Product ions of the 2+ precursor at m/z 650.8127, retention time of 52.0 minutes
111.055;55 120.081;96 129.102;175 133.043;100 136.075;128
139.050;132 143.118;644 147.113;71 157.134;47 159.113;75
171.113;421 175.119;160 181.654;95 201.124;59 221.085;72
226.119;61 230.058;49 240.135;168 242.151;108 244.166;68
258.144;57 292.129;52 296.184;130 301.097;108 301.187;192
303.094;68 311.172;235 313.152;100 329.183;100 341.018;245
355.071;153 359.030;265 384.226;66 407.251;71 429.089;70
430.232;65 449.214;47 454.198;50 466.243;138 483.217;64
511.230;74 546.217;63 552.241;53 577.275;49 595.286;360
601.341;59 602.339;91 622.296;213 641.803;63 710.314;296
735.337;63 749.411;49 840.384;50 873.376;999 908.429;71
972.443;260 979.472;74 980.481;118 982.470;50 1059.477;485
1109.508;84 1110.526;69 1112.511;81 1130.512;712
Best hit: AVASVYDEYQR - confident, 99%
Error: +1.0 ppm
Share of listed intensity explained: 60%
Cleavages seen: 8 of 10
Source protein: ATP-dependent DNA helicase UvrD1 (uvrD1, P9WMQ1)
Protein positions: 187-197
Protein's organism: Mycobacterium tuberculosis
Observed mass: 1299.611 Da
Order not shown by the fragments: A1-V2, Y9-Q10
Peak identities: y1 at 175.119; y3 at 466.243; y4 at 595.286; y5 at 710.314; y6 at 873.376; y7 at 972.443; y8 at 1059.477; y9 at 1130.512; b2 at 171.113; b3 at 242.151; b4 at 329.183; y3-NH3 at 449.214; y4-H2O at 577.275; y9-H2O at 1112.511; b4-H2O at 311.172; a2 at 143.118; a4 at 301.187; precursor-H2O(2+) at 641.803; int. VAS-H2O at 240.135; int. VAS at 258.144; int. YQ at 292.129; imm. Y at 136.075

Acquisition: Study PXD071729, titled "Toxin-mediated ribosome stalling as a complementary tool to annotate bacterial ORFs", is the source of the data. Organism of origin: Mycobacterium tuberculosis H37Rv. Digestion protease: trypsin. Data acquired on Orbitrap Eclipse.